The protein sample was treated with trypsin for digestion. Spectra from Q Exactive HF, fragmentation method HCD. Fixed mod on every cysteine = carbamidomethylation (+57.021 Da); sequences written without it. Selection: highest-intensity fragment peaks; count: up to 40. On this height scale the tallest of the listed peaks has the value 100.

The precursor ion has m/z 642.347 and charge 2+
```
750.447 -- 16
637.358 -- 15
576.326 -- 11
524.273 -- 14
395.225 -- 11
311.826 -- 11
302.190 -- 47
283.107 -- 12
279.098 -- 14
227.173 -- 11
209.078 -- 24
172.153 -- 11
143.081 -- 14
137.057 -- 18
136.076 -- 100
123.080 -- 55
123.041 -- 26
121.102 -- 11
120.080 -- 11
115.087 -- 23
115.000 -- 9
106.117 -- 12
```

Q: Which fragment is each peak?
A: 115.087 a2 | 120.080 immonium F | 136.076 immonium Y | 143.081 b2 | 279.098 YD internal | 395.225 y3 | 524.273 y4 | 637.358 y5 | 750.447 y6

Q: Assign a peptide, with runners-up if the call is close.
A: AAYDLILETFK
Estimated confidence: 0.99

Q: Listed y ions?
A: y3, y4, y5 and y6.

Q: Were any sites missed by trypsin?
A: Zero.